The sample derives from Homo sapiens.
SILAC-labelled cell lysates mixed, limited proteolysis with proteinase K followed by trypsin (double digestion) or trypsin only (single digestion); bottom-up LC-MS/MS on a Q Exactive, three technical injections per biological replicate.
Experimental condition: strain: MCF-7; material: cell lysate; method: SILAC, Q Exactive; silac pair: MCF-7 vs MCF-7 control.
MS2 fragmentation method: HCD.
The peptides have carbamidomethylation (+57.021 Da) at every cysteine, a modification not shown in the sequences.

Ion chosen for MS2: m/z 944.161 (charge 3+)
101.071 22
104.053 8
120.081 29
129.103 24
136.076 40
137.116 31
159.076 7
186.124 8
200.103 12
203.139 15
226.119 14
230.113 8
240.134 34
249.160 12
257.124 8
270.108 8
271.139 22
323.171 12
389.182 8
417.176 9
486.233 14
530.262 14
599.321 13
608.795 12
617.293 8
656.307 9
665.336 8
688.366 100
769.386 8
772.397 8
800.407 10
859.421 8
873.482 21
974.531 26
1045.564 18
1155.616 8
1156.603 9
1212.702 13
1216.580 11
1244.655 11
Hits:
* ASVPDGFLSELTQQLAQATGKPPQYIA, 90%
Molecular formula: C127H200N32O41; Share of listed intensity explained: 78%; Protein: Macrophage migration inhibitory factor (MIF, P14174); Position in protein: 13-39; Taxon: Homo sapiens; Precursor neutral mass: 2829.461 Da; Residues whose order the peaks leave open: A1-S2, V3-L15, A16-Q17, G20-K21, P22-Y25, I26-A27
Annotation: 203.139: y2 +IA | 688.366: y6 | 873.482: y8 +GK | 974.531: y9 +T | 1045.564: y10 +A | 1244.655: y12 +AQ | 159.076: b2 +AS | 1155.616: y11-H2O | 1156.603: y11-NH3 | 240.134: b3-H2O | 656.307: b7-H2O | 769.386: b8-H2O | 186.124: internal GK | 200.103: internal AQ | 226.119: internal PQ | 230.113: internal TQ | 257.124: internal QQ | 270.108: internal PDG | 271.139: internal AQA | 323.171: internal PPQ | 389.182: internal PQY | 417.176: internal PDGF | 486.233: internal PPQY | 530.262: internal PDGFL | 599.321: internal PPQYI | 617.293: internal PDGFLS | 101.071: imm Q | 120.081: imm F | 136.076: imm Y